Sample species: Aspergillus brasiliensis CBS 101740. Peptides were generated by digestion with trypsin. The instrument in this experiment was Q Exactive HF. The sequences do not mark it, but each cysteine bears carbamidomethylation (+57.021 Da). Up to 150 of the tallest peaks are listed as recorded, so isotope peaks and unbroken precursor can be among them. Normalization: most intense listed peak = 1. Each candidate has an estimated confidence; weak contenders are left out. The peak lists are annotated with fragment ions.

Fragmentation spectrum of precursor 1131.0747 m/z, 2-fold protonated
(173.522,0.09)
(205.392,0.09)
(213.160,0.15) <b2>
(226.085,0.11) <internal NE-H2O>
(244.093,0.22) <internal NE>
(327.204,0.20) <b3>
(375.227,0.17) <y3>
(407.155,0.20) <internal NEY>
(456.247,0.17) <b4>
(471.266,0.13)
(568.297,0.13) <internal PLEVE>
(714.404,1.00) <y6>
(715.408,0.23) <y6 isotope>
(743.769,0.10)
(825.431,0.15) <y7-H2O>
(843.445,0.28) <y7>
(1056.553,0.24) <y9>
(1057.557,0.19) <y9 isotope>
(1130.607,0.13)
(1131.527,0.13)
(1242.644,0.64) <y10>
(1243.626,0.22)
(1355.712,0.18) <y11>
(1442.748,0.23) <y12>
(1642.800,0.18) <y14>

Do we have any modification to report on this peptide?
No.

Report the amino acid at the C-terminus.
That is lysine (K).

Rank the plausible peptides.
VINEYAESIWNVEPLEVEK (high, 99%)

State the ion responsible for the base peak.
The ion y6 gives the peak at m/z 714.404; it corresponds to the last 6 residues (PLEVEK), charge 1+.